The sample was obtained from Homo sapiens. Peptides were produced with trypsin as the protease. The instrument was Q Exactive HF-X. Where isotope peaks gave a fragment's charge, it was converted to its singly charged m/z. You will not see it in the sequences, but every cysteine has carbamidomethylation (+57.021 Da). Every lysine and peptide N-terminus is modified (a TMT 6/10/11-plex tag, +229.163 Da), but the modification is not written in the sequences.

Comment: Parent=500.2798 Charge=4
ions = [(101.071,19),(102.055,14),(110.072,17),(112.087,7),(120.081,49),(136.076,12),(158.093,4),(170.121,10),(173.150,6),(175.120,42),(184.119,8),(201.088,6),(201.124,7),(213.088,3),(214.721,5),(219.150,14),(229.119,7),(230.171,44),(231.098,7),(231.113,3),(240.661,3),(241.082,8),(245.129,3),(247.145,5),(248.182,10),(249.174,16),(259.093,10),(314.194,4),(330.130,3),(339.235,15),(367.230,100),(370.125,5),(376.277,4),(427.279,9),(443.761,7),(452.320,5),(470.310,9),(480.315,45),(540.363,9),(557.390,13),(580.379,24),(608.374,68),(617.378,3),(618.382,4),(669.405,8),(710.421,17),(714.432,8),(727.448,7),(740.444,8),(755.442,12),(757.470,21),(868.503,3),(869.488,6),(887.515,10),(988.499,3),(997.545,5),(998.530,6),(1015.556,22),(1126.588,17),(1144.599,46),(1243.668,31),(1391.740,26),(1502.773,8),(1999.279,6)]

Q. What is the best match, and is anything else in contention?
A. HLQFVEEEAELLRR - confident, 99%

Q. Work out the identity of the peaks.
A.
m/z 101.071: Q immonium
m/z 102.055: E immonium
m/z 110.072: H immonium
m/z 112.087: R-17 immonium
m/z 120.081: F immonium
m/z 158.093: y1-17
m/z 175.120: y1
m/z 184.119: b1^2+
m/z 201.088: int. EA
m/z 201.124: int. VE-28
m/z 219.150: int. FV-28
m/z 229.119: int. VE
m/z 230.171: intact tag
m/z 231.098: int. EE-28
m/z 240.661: b2^2+
m/z 241.082: int. EE-18
m/z 247.145: int. FV
m/z 259.093: int. EE
m/z 314.194: y2-17
m/z 330.130: int. EEA
m/z 339.235: a1
m/z 367.230: b1
m/z 427.279: y3-17
m/z 443.761: y7^2+
m/z 452.320: a2
m/z 480.315: b2
m/z 540.363: y4-17
m/z 557.390: y4
m/z 580.379: a3
m/z 608.374: b3
m/z 669.405: y5-17
m/z 727.448: a4
m/z 740.444: y6-17
m/z 755.442: b4
m/z 757.470: y6
m/z 868.503: y7-18
m/z 869.488: y7-17
m/z 997.545: y8-18
m/z 998.530: y8-17
m/z 1015.556: y8
m/z 1126.588: y9-18
m/z 1144.599: y9
m/z 1243.668: y10

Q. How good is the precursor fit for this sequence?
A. The m/z should be 500.2797 in theory, so the error is +0.2 ppm.

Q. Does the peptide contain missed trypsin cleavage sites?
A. Missed sites: 1, after R13.

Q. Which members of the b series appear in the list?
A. b1, b2, b3 and b4.

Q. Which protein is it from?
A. Microtubule cross-linking factor 1 (MTCL1, Q9Y4B5), residues 637 to 650 (other genes whose proteins hold it: 1).